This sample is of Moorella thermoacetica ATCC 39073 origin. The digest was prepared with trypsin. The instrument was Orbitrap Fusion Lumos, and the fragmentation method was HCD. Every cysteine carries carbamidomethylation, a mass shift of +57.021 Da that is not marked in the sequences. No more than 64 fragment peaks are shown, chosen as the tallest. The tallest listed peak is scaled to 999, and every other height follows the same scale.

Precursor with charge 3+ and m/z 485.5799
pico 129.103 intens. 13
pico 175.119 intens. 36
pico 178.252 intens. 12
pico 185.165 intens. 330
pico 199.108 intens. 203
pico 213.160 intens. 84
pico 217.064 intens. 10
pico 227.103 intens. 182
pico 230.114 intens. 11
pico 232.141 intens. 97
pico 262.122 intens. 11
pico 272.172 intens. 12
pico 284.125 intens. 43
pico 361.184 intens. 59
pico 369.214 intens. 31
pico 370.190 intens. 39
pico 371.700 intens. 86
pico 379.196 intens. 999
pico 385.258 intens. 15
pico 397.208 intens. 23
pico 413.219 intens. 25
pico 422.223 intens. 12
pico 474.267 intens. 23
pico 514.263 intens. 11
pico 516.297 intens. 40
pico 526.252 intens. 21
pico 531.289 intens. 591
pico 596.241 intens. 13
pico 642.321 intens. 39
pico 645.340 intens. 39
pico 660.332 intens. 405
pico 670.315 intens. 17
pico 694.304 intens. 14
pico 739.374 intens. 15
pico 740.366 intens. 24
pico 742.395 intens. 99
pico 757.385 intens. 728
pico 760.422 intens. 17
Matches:
* HESNQVTEELIR: 90%
Modifications: none; Elemental formula: C60H99N19O23; Monoisotopic mass: 1453.7161 Da; Precursor mass error: +1.2 ppm; Matched intensity: 4%; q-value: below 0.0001; Protein: DNA topoisomerase I (Moth_0675, Q2RKN9); Protein's organism: Moorella thermoacetica; Order not shown by the fragments: H1-Q5, T7-I11
Fragment matches:
175.119 → y1
760.422 → y6
596.241 → b5
742.395 → y6-H2O
Further peaks fit a co-eluting peptide: LVPEGIEGR, charge 2, m/z 485.27; its peaks: b2 213.160, y2 232.141, y3 361.184, y4 474.267, y5 531.289, y6 660.332, y7 757.385